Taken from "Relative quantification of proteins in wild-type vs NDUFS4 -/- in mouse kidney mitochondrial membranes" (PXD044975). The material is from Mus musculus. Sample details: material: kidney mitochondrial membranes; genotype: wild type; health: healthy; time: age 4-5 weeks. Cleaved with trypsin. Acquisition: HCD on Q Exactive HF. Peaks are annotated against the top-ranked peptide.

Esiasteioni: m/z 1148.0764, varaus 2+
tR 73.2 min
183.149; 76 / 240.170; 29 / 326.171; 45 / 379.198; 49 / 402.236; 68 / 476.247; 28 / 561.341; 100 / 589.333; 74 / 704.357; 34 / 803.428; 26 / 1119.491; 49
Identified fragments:
- a6, 561.341
- b6, 589.333
- y4, 402.236
- b4, 379.198
- y12, 1119.491
- int. PID, 326.171
- b7, 704.357
- b5, 476.247
- b8, 803.428
Top candidate: (-17.03)-QPLGPIDVLFLSGGTDGQDGPTK (fairly confident, 90%)
PTMs: cyclisation to pyroglutamate on the N-terminus
Share of listed intensity explained: 82%
Protein: Glycerate kinase (Glyctk, Q8QZY2)
Protein positions: 437-459
Taxon: Mus musculus
Neutral mass: 2294.138 Da
Order not shown by the fragments: Q1-G4, L9-L11, S12-D19, G20-K23